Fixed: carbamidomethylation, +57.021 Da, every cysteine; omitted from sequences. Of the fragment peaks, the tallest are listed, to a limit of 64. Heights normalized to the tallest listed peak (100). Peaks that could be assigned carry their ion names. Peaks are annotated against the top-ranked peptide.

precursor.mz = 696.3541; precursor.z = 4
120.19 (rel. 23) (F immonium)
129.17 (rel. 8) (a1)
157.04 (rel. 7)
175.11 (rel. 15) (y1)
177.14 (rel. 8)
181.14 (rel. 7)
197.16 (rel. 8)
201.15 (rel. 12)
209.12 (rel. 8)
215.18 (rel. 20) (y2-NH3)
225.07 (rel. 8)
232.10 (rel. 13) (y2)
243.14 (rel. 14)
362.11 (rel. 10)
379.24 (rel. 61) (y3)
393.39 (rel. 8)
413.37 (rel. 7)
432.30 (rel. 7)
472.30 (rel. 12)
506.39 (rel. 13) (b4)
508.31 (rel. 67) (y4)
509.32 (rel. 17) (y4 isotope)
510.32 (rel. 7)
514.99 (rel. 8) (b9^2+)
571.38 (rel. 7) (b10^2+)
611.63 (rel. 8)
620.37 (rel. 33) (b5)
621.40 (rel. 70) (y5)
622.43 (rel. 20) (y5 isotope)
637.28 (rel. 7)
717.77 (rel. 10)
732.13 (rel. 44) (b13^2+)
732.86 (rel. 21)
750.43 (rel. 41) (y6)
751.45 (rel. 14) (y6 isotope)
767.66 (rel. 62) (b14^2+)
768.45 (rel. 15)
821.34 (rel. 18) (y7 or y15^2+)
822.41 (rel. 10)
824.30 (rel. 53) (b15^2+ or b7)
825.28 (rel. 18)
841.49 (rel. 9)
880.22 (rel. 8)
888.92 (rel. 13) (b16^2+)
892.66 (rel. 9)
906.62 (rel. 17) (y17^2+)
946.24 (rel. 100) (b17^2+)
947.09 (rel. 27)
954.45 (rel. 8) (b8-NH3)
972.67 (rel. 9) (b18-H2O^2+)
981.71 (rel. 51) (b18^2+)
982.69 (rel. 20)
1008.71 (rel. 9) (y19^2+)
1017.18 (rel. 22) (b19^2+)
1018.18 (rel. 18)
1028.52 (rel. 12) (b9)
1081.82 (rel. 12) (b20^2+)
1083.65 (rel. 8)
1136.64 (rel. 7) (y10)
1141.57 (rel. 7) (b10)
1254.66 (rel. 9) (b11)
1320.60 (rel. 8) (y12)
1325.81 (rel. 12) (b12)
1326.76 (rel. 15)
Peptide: RVYSNFGFGLLAHAIEDAAEIEFGR [secure, 99%]
Precursor error: -0.1 ppm | Bond coverage: 20 of 24 | Order not fixed by the main ion series: R1-S4, G7-F8

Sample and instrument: The sample was prepared from Mycolicibacterium smegmatis. Conditions of this sample: material: whole cells; medium: Middlebrook 7H9; time: mid-exponential phase (OD600 0.8); genotype: wild type. For digestion, trypsin was used. The experiment used Orbitrap Fusion as its mass spectrometer. Fragments were measured at unit resolution, so match them within 0.5 m/z.